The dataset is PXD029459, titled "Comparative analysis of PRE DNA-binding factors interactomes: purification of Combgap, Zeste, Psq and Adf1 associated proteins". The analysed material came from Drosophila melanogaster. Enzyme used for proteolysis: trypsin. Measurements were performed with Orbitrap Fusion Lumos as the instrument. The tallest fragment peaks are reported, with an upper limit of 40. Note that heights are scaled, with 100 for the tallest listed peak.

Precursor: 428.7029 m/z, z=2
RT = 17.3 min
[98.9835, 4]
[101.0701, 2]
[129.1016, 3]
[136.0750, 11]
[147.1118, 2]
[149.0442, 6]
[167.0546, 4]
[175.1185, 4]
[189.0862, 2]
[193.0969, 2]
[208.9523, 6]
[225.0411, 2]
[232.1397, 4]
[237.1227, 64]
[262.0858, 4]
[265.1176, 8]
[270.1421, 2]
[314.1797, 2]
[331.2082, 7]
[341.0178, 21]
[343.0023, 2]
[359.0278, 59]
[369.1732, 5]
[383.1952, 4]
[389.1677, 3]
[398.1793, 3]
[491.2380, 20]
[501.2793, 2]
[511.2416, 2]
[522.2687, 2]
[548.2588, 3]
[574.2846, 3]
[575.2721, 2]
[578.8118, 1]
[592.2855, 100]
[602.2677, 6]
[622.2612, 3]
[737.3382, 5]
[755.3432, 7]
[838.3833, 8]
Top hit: TYTC(cam)VGR
Certainty: confident
Elemental formula: C35H57N11O12S
Monoisotopic mass: 855.3909 Da
Mass error: +0.4 ppm
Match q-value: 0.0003
Source protein: Neural/ectodermal development factor IMP-L2 (ImpL2, Q09024)
Protein positions: 136-142
Precursor neutral mass: 855.391 Da
Residues whose order the peaks leave open: none
Assignments:
175.1185  y1 +R
232.1397  y2 +G
331.2082  y3 +V
491.2380  y4 +C(cam)
592.2855  y5 +T
755.3432  y6 +Y
265.1176  b2 +TY
314.1797  y3-NH3
737.3382  y6-H2O
369.1732  y6-H2O++
237.1227  a2
262.0858  int(TC(cam))
136.0750  immonium Y